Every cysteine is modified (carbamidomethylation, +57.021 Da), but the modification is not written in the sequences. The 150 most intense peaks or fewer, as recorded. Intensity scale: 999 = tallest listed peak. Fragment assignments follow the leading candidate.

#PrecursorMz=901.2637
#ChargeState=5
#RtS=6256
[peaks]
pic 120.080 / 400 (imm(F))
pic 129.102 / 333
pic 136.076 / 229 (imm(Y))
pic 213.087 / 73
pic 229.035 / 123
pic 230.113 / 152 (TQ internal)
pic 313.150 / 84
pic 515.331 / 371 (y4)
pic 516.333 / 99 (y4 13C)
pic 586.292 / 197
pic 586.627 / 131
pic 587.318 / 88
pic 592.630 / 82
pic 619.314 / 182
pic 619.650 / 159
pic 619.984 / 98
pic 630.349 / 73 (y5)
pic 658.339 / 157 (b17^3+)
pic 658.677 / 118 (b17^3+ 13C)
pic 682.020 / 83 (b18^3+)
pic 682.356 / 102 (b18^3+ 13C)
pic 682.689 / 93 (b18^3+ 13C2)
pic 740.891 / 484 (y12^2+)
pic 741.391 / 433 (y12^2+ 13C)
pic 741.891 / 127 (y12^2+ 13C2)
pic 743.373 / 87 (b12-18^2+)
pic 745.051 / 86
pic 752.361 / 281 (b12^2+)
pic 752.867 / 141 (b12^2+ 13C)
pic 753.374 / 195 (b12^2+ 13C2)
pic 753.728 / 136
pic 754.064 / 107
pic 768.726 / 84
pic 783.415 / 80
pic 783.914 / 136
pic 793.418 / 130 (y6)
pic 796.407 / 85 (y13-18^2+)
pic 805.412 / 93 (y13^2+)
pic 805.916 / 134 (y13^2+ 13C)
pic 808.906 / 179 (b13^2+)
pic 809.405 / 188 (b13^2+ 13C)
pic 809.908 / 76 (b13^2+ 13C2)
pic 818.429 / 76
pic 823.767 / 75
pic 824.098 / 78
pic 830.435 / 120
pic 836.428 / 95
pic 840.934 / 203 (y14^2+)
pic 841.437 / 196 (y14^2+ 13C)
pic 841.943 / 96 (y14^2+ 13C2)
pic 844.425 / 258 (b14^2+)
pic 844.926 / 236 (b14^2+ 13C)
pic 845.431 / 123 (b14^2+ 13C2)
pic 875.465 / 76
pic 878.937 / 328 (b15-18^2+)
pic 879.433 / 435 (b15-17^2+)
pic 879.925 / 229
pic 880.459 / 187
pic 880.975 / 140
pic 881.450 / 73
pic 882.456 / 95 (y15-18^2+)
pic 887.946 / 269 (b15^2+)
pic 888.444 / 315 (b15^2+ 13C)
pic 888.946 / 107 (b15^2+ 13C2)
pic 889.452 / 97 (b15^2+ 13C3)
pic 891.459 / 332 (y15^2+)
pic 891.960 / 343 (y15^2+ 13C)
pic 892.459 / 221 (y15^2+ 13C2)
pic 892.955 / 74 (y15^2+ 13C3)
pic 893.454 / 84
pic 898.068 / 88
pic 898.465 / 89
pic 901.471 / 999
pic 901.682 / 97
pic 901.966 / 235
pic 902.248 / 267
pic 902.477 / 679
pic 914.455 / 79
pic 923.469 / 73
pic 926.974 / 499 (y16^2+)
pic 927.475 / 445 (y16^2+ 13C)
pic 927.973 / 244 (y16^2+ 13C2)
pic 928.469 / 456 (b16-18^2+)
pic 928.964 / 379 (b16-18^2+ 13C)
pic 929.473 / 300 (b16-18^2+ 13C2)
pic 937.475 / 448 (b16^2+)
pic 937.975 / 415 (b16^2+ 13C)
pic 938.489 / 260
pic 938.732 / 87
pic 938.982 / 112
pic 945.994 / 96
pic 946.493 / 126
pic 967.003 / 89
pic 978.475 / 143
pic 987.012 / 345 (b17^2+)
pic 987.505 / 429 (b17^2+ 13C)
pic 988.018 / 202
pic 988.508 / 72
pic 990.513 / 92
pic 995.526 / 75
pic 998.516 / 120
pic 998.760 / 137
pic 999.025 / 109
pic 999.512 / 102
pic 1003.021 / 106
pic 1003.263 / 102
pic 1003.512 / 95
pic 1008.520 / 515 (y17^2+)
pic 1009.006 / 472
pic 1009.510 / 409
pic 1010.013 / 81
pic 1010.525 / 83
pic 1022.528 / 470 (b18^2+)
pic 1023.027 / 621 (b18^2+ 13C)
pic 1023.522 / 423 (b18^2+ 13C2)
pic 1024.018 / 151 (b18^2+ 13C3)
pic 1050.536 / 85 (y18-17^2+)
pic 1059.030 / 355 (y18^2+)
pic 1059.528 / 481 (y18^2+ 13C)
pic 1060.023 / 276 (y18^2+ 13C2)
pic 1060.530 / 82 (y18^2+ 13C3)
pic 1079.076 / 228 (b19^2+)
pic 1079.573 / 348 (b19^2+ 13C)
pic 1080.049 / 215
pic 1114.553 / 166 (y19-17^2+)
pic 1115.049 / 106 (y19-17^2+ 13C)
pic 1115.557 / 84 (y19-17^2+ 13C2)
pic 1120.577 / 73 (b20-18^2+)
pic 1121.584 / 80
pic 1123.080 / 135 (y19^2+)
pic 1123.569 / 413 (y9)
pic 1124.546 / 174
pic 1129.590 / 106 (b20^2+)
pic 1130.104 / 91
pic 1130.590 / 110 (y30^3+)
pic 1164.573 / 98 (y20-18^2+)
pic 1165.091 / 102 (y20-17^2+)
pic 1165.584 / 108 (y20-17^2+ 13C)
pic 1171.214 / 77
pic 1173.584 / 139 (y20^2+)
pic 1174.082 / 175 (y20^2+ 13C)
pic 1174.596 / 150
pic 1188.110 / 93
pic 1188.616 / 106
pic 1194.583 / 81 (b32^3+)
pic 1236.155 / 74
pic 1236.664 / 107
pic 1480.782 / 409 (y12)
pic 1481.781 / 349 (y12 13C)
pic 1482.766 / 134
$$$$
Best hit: KVKVENHYDFQDIASVVALTQTYATAEPFIDSKYDIRVQ
ID confidence: very strong
Other possibilities: none
Modified residues: none
Calculated monoisotopic mass: 4501.2805 Da
Precursor error: +0.3 ppm
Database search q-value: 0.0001
From protein: Synapsin-2 (SYN2, Q92777)
Position in protein: 279-317
Species: Homo sapiens
Order not shown by the fragments: K1-D9, F10-D12, P28-I30, D31-S32, I36-Q39

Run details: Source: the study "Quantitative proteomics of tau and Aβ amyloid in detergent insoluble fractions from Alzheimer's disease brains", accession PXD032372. The biological material was derived from Homo sapiens. Sample details: material: frontal cortex; clinical group: Alzheimer's disease. The peptides result from digestion with Lys-N. These are HCD spectra acquired on Orbitrap Eclipse.